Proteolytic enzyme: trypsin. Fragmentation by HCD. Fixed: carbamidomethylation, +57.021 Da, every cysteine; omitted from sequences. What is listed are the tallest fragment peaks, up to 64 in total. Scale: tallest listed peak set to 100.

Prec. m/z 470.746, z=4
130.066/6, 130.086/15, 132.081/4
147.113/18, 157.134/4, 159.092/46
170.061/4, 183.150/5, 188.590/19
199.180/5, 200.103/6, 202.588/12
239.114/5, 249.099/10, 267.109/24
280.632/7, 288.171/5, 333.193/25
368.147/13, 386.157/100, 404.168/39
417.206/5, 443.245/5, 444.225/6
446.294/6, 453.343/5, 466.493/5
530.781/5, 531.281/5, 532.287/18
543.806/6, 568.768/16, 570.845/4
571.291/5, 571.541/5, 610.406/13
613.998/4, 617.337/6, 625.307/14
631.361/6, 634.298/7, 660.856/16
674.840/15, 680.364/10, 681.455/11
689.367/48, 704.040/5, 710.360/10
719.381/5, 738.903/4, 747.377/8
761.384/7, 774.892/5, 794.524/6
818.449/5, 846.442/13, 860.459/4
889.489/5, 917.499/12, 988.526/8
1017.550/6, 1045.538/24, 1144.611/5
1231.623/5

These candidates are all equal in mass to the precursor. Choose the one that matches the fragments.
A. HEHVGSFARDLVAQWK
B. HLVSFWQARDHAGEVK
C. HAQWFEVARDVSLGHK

A, HEHVGSFARDLVAQWK.

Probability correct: 0.99
Matched peaks:
y1-NH3 130.086
y1 147.113
immonium W 159.092
internal-AQ 200.103
b3^2 202.588
a2 239.114
b2-H2O 249.099
b2 267.109
b5^2 280.632
y2 333.193
b3-H2O 386.157
b3 404.168
b11^3 417.206
y3-NH3 444.225
y4 532.287
y9^2 543.806
b10^2 568.768
y10^2 617.337
b11^2 625.307
y5 631.361
y11^2 660.856
b12^2 674.840
y12-H2O^2 680.364
y12^2 689.367
b13^2 710.360
y13^2 738.903